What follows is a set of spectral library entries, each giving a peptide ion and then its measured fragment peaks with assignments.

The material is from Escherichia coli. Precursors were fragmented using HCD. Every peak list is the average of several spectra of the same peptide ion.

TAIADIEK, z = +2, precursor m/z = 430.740
60.045 = 5
70.066 = 67
70.071 = 2
72.082 = 26
73.048 = 15
74.061 = 10 = a1+
84.045 = 15 = E-H2O immonium
84.082 = 39 = K-NH3 immonium
86.097 = 100 = L/I immonium
87.056 = 5
88.040 = 4 = D immonium
91.058 = 12
98.985 = 9
101.072 = 6
101.108 = 4 = K immonium
102.056 = 8 = E immonium
102.092 = 4
104.053 = 3
110.072 = 14
112.087 = 3
114.092 = 3
115.087 = 3
116.071 = 10
120.081 = 17
129.066 = 2
129.103 = 44 = y1-H2O+
130.050 = 4
130.066 = 4
130.087 = 10 = y1-NH3+
136.076 = 10
143.118 = 3
145.098 = 19 = a2+
147.114 = 18 = y1+
149.046 = 6
155.081 = 4 = b2-H2O+
157.135 = 5
159.113 = 32
167.056 = 10
168.057 = 3
169.133 = 2
171.114 = 2
173.093 = 14 = b2+
173.129 = 6
174.993 = 3
175.120 = 9
181.061 = 6
183.112 = 2
183.150 = 4
185.166 = 10
187.108 = 7
189.087 = 4
197.129 = 3
199.072 = 6
200.140 = 3
201.123 = 4
205.098 = 3
208.954 = 3
209.056 = 4
209.129 = 4
212.103 = 3
213.160 = 3
215.122 = 3
215.141 = 2
217.083 = 9
217.135 = 3
226.084 = 5
226.156 = 27
244.166 = 7
245.131 = 2
251.151 = 3
260.197 = 3
263.139 = 4
276.155 = 2 = y2+
294.183 = 2
302.151 = 40
309.175 = 9
338.184 = 5
342.020 = 5
343.015 = 3
344.976 = 6
349.170 = 5
355.206 = 2
359.030 = 16
359.193 = 4
360.030 = 46
361.028 = 26
379.199 = 3
389.241 = 2 = y3+
412.231 = 10
422.162 = 3
422.231 = 3 = prec-NH3++
437.253 = 4
470.314 = 5
504.273 = 3 = y4+
520.289 = 5
523.780 = 3
575.305 = 8 = y5+
617.343 = 14
688.394 = 7 = y6+
748.361 = 3
Certainty: 99%